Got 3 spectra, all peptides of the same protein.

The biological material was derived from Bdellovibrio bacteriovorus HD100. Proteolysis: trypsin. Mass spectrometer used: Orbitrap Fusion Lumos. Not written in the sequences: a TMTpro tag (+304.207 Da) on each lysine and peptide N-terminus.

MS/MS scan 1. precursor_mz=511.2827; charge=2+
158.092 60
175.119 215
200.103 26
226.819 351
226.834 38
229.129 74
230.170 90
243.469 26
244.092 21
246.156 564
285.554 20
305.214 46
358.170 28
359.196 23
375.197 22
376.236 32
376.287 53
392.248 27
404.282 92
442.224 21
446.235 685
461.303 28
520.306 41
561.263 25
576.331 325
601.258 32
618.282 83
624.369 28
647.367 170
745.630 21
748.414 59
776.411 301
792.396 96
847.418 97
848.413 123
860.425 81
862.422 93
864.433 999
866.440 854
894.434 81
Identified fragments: {"y1": 175.119, "y2": 246.156, "y3": 375.197, "y4": 446.235, "y5": 561.263, "y6": 618.282, "b1": 404.282, "b2": 461.303, "b3": 576.331, "b4": 647.367, "b5": 776.411, "y1-17": 158.092, "y2-17": 229.129, "y3-17": 358.170, "y6-17": 601.258, "a1": 376.287, "a5": 748.414, "int GDA": 244.092, "whole tag": 305.214}
Matches:
- VGDAEAR [0.99]

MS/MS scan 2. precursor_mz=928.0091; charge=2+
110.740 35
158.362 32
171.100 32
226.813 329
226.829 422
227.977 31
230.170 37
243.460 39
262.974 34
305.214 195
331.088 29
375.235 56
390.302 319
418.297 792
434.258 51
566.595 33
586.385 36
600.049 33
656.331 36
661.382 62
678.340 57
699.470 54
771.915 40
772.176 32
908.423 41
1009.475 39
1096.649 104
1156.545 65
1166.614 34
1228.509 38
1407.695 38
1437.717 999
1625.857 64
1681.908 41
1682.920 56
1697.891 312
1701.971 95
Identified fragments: {"y3": 375.235, "y6": 678.340, "y8": 908.423, "y9": 1009.475, "y10": 1156.545, "y13": 1437.717, "b1": 418.297, "b3": 586.385, "b4": 699.470, "a1": 390.302, "whole tag": 305.214}
Matches:
- IPALFTTESSELSR [0.99]

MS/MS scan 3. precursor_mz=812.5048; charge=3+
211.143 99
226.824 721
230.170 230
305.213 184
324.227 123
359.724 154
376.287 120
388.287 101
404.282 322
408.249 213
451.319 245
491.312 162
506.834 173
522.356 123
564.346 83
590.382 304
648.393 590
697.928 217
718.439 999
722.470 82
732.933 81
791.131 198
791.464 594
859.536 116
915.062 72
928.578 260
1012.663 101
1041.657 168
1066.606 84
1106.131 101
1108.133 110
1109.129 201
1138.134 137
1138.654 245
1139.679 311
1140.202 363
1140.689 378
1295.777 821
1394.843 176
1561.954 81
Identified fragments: {"y1": 451.319, "y3": 1012.663, "y3^2": 506.834, "y4^2": 564.346, "y6": 1295.777, "y6^2": 648.393, "y7": 1394.843, "y7^2": 697.928, "y10^2": 859.536, "b1": 404.282, "b2": 491.312, "b3": 590.382, "b4": 718.439, "b6": 928.578, "b7": 1041.657, "a1": 376.287, "int PL": 211.143, "int PLI": 324.227, "whole tag": 305.213}
Matches:
- VSVQPLIVPADKEK [0.99]

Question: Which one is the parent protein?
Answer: Serin protease (Bd2428, Q6MKG5).

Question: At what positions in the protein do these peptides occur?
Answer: VSVQPLIVPADKEK (428-441), VGDAEAR (539-545), IPALFTTESSELSR (956-969).

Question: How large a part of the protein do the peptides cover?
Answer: 35 of 1033 residues (3%).